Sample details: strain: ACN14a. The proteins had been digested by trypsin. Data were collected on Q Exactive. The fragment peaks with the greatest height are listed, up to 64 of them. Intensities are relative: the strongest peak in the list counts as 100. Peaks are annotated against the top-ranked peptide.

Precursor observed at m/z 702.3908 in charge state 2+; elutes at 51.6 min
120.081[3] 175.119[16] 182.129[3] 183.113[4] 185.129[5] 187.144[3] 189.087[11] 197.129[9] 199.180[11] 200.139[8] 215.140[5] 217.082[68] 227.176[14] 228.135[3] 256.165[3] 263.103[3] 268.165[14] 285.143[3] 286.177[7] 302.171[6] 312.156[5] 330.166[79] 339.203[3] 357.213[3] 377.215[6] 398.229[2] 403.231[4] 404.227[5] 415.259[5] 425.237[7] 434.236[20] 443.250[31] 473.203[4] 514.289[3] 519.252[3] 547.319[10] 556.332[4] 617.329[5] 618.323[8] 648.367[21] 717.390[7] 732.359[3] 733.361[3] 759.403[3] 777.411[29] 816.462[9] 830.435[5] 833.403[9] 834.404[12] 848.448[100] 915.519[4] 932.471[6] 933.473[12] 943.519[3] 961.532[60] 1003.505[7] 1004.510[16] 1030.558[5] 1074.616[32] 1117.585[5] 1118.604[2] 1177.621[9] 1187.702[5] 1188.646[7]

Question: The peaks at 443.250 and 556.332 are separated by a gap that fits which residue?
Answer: Peak-to-peak difference 113.082; matches leucine or isoleucine (L/I), residue mass 113.084.

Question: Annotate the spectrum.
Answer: y8 (848.448), b3 (330.166), b2 (217.082), y9 (961.532), y10 (1074.616), b4 (443.250), y7 (777.411), y6 (648.367), y4 (434.236), y1 (175.119), int(IL) (227.176), int(IL-CO) (199.180), a2 (189.087), y5 (547.319), int(TL-H2O) (197.129), b4-H2O (425.237), y3 (377.215), a3 (302.171), b3-H2O (312.156), int(IA) (185.129), y11 (1187.702), y8-H2O (830.435), int(TL) (215.140), b5 (556.332), int(TL-CO) (187.144), y7-H2O (759.403), y9-H2O (943.519)

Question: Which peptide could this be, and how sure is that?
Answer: SEILIAETLGTTR, probability 99%

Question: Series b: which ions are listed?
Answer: b2, b3, b4 and b5.

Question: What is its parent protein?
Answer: Enoyl-CoA hydratase/isomerase (FRAAL1641, Q0RQ80), residues 17 to 29.

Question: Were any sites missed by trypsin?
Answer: None.